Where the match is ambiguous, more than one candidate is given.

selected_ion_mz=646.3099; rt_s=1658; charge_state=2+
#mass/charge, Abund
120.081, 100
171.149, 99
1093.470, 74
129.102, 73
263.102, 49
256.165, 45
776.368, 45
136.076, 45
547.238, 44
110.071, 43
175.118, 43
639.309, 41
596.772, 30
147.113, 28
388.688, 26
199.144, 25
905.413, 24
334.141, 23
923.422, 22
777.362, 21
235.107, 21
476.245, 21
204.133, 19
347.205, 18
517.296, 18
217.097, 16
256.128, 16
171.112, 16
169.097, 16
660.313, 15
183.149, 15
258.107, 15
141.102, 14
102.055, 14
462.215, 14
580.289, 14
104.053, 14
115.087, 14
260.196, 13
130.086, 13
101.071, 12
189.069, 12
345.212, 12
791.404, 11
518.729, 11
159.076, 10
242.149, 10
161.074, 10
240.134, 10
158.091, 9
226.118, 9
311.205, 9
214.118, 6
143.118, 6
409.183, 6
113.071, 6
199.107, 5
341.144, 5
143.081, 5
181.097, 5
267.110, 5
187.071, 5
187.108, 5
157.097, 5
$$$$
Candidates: {"VVGMEHYETAR": "99%"}
Mods: none; Formula: C55H86N16O18S; Theoretical neutral mass: 1290.6027 Da; Explained intensity: 55%; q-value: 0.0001; Protein: ATP synthase subunit beta (PANT1444_LOCUS20575, A0A7S0I4T9); Location: 379-389; Taxon: Phaeocystis antarctica; Measured neutral mass: 1290.605 Da; Residues the ladder does not order: T9-A10
Ions assigned:
mz,ion
102.055,imm. E
104.053,imm. M
110.071,imm. H
129.102,internal VG-CO
136.076,imm. Y
157.097,internal VG
158.091,y1-NH3
161.074,internal GM-CO
171.149,a2
175.118,y1
189.069,internal GM
199.144,b2
256.165,b3
267.110,internal EH
347.205,y3
388.688,y6++
476.245,y4
518.729,y8++
547.238,y9++
596.772,y10++
639.309,y5
776.368,y6
905.413,y7
1093.470,y9

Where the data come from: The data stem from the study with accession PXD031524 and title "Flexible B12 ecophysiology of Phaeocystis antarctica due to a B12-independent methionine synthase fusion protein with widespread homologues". Taxon: Phaeocystis antarctica. Proteolysis was carried out with trypsin. These spectra were measured on Q Exactive.